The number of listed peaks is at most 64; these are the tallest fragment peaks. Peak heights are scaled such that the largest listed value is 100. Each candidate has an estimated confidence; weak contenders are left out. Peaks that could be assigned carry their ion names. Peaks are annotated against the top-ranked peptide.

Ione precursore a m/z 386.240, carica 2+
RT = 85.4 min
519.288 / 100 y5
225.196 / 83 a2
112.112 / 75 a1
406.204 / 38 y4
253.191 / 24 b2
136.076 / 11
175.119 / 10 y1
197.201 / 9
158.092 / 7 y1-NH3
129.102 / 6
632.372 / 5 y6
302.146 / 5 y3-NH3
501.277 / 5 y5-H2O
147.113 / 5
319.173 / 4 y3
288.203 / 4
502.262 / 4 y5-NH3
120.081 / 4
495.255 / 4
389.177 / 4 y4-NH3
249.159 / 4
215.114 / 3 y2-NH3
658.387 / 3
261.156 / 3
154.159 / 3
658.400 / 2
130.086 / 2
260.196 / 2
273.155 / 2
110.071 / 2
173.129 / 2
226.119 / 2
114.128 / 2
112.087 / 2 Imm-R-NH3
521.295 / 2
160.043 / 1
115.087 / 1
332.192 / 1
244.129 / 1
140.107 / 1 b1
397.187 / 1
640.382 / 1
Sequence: [Delta:H(2)C(2)]-ILLSSGR - fairly high, 85%; or other - very low, 15%
PTMs: an acetaldehyde adduct on the N-terminus
Explained intensity: 82%
Bonds covered: 5 of 6
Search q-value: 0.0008
Observed mass: 770.465 Da

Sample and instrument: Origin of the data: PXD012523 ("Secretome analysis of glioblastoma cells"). Taxonomy: Homo sapiens. Proteins were cut into peptides with trypsin. Run on Q Exactive.